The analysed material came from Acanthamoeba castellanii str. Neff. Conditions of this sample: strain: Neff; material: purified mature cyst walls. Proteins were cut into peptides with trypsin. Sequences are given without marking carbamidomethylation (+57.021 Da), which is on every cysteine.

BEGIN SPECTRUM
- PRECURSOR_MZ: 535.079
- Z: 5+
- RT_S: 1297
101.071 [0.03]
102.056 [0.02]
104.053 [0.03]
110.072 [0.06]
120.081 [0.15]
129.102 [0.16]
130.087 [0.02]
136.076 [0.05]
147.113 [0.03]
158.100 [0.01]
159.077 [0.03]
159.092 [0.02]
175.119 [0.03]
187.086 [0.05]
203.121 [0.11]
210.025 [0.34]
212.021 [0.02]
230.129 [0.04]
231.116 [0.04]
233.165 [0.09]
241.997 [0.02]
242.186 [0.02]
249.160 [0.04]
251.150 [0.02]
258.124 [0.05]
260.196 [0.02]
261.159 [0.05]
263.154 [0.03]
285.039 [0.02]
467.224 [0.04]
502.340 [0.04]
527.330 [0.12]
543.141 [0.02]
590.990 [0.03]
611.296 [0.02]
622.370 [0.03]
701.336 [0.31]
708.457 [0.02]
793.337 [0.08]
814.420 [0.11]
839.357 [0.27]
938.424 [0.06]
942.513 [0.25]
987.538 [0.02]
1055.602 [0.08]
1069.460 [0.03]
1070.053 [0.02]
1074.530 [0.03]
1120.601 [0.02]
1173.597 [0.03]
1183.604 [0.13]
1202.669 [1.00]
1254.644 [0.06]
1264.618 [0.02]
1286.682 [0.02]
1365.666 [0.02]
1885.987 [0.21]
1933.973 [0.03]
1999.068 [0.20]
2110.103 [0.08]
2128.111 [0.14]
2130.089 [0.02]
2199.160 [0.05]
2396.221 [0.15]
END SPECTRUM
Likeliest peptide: AWQSAEIDADRAEKLHEVPQHLK - fairly confident
Modifications: none | Chemical formula: C117H183N35O37 | Backbone bonds with an ion: 10 of 22 | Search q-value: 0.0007 | Species: Acanthamoeba castellanii | Observed mass: 2670.359 Da | Stretches of unproven order: A1-W2, Q3-S4, A9-L15, H16-V18, P19-H21
Fragment annotation: 1885.99 is y16 | 1999.07 is y17 | 129.10 is y1-H2O | 2396.22 is y21-H2O | 2128.11 is y18 | 2110.10 is y18-H2O | 110.07 is H immonium | 258.12 is b2 | 2199.16 is y19 | 230.13 is a2 | 101.07 is Q immonium | 622.37 is y5 | 147.11 is y1 | 590.99 is y15+++ | 1069.46 is b10-H2O | 987.54 is y8 | 102.06 is E immonium | 242.19 is y2-H2O | 260.20 is y2 | 159.09 is W immonium | 130.09 is y1-NH3